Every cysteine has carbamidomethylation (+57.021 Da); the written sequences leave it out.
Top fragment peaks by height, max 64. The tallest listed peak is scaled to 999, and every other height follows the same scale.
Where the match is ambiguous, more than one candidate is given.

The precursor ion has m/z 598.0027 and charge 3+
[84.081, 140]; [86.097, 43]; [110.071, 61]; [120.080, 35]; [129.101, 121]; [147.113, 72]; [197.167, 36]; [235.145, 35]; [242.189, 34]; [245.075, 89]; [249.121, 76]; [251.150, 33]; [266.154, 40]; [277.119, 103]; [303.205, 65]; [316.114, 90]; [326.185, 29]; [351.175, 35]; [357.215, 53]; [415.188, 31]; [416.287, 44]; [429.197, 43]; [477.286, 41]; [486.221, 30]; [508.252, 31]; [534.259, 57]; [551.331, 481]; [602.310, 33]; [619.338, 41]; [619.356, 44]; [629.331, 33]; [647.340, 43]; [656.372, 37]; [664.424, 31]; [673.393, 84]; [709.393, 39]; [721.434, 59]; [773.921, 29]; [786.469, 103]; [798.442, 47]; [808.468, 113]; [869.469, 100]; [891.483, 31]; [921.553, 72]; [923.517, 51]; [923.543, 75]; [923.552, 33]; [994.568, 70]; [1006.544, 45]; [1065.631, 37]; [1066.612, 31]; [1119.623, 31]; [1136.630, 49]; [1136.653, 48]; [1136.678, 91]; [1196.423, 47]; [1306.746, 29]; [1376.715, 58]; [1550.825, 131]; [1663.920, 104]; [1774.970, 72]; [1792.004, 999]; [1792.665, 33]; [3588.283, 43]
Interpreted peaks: {"y1": 147.11, "y3": 303.21, "y4": 416.29, "y6": 673.39, "y7": 786.47, "y8": 923.54, "y9": 994.57, "y10": 1065.63, "y11": 1136.65, "y13": 1306.75, "y15": 1550.83, "y16": 1663.92, "b2": 242.19, "b3": 357.22, "b6": 656.37, "b8": 798.44, "b9": 869.47, "b10": 1006.54, "b11": 1119.62, "b13": 1376.72, "b15++": 773.92, "b7-H2O": 709.39, "precursor": 1792.00, "internal DEA": 316.11, "internal DEAV": 415.19, "internal HLEQ": 508.25, "K-NH3 immonium": 84.08, "L/I immonium": 86.10, "H immonium": 110.07}
Peptide: KLDEAVAAAHLEQLGVK [99%]
PTMs: none | Mass error: -1.5 ppm | Bond coverage: 14 of 16 | Measured neutral mass: 1790.986 Da | Order not fixed by the main ion series: A5-V6, E12-Q13

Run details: The sample derives from Schistosoma haematobium. Sample conditions: run type: fraction series; strain: Egyptian strain; extract: OFFGEL fraction, trypsin digest; fraction: 9. The digestion used trypsin. Instrument used: TripleTOF 5600.